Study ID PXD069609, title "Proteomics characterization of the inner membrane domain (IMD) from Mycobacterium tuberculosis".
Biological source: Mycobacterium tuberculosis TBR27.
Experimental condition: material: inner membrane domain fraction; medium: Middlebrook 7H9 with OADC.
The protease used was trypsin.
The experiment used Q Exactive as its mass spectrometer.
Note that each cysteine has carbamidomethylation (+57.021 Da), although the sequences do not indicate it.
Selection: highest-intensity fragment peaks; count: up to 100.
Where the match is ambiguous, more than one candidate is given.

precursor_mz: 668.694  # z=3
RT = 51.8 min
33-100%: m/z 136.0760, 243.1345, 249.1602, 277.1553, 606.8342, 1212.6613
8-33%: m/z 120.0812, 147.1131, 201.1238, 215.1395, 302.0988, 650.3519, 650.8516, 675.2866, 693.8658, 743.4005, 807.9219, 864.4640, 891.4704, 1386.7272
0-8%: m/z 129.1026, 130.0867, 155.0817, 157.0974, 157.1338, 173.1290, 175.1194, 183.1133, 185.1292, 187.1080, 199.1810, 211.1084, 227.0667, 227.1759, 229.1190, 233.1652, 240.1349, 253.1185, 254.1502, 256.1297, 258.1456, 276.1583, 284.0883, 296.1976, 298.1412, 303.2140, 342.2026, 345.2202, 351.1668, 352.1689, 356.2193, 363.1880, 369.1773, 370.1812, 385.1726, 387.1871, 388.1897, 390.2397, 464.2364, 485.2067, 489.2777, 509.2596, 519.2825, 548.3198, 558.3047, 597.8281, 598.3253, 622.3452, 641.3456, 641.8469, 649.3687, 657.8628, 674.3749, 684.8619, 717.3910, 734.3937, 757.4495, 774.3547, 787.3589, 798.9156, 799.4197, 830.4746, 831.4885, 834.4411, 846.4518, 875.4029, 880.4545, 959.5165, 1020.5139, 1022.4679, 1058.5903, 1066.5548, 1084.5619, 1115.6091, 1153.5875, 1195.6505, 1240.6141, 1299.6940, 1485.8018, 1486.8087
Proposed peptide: YLLEVSSPGVERPLTSEK (firm, 99%)
Mods: none | Calculated mass: 2003.0575 Da | Explained intensity: 78% | Bonds covered: 15 of 17 | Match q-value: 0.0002 | Organism: Mycobacterium tuberculosis | Precursor neutral mass: 2003.060 Da | Residues whose order the peaks leave open: Y1-L2, P13-L14
Annotated peaks:
m/z 249.1602: a2
m/z 136.0760: imm(Y)
m/z 277.1553: b2
m/z 606.8342: y11²⁺
m/z 243.1345: LE internal
m/z 1212.6613: y11
m/z 693.8658: y13²⁺
m/z 743.4005: y14²⁺
m/z 215.1395: LT internal
m/z 807.9219: y15²⁺
m/z 864.4640: y16²⁺
m/z 650.8516: y12²⁺ iso1
m/z 650.3519: y12²⁺
m/z 201.1238: EV-CO internal
m/z 1386.7272: y13
m/z 147.1131: y1
m/z 363.1880: y3
m/z 959.5165: y8
m/z 799.4197: y15-H2O²⁺ iso1
m/z 1115.6091: y10
m/z 129.1026: y1-H2O
m/z 342.2026: LEV internal
m/z 199.1810: LL-CO internal
m/z 1299.6940: y12
m/z 390.2397: b3
m/z 258.1456: y2-H2O
m/z 674.3749: y6
m/z 598.3253: y11-NH3²⁺
m/z 130.0867: y1-NH3
m/z 227.1759: LL internal
m/z 798.9156: y15-H2O²⁺
m/z 830.4746: y7
m/z 464.2364: y4
m/z 229.1190: EV internal
m/z 356.2193: LLE internal
m/z 597.8281: y11-H2O²⁺
m/z 519.2825: b4
m/z 211.1084: EV-H2O internal
m/z 684.8619: y13-H2O²⁺
m/z 276.1583: y2
m/z 641.8469: y12-H2O²⁺ iso1
m/z 1486.8087: y14 iso1
m/z 1485.8018: y14
m/z 155.0817: PG internal
m/z 254.1502: PGV internal
m/z 641.3456: y12-H2O²⁺
m/z 1058.5903: y9
m/z 558.3047: y10²⁺
m/z 831.4885: y7 iso1
m/z 734.3937: y14-H2O²⁺
m/z 187.1080: VS internal
m/z 157.0974: GV internal